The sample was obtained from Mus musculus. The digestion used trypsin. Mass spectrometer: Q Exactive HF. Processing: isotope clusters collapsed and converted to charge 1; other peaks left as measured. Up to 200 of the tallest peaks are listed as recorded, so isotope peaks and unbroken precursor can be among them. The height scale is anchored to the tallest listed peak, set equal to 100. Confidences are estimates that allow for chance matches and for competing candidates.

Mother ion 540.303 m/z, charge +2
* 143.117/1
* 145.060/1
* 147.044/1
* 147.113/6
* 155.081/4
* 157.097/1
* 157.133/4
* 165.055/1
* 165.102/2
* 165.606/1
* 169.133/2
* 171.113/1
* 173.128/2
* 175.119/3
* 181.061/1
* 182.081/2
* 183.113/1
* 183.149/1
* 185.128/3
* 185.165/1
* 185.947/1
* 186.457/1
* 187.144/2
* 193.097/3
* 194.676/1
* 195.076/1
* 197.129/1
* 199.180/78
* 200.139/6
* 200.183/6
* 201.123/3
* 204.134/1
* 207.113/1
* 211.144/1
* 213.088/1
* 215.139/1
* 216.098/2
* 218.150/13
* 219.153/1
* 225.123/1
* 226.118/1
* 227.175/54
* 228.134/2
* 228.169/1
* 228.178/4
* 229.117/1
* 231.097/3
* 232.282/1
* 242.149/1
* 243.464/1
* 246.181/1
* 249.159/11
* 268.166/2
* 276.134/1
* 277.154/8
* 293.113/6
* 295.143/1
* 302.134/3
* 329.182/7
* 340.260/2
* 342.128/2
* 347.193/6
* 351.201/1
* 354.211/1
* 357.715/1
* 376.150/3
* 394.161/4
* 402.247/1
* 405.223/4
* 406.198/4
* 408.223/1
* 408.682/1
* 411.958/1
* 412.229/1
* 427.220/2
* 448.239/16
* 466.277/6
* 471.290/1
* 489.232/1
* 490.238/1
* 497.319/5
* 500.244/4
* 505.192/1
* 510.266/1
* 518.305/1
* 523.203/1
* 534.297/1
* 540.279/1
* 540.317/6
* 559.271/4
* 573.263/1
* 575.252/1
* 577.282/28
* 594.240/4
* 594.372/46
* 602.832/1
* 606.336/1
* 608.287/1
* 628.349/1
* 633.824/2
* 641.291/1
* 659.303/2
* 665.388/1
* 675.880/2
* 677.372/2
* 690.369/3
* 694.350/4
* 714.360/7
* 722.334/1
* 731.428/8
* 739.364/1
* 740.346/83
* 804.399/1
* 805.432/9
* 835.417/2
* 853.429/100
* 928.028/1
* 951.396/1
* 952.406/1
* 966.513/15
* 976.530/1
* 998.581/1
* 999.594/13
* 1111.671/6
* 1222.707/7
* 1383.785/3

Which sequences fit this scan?
LLIYETEAK [confident]

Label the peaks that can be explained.
y1 +K	147.11
y2 +A	218.15
y3 +E	347.19
y4 +T	448.24
y5 +E	577.28
y6 +Y	740.35
y7 +I	853.43
y7++	427.22
y8 +L	966.51
b2 +LL	227.18
b3 +I	340.26
y2-H2O	200.14
y2-NH3	201.12
y3-H2O	329.18
y5-H2O	559.27
y6-H2O	722.33
y7-H2O	835.42
a2	199.18
internal-ET-H2O	213.09
internal-ET	231.10
internal-IY-CO	249.16
internal-IY	277.15
internal-YE	293.11
internal-TEA	302.13
internal-YET-H2O	376.15
internal-YET	394.16
internal-IYE	406.20
internal-YETE	523.20
a2 13C	200.18
y2 13C	219.15
b2 13C	228.18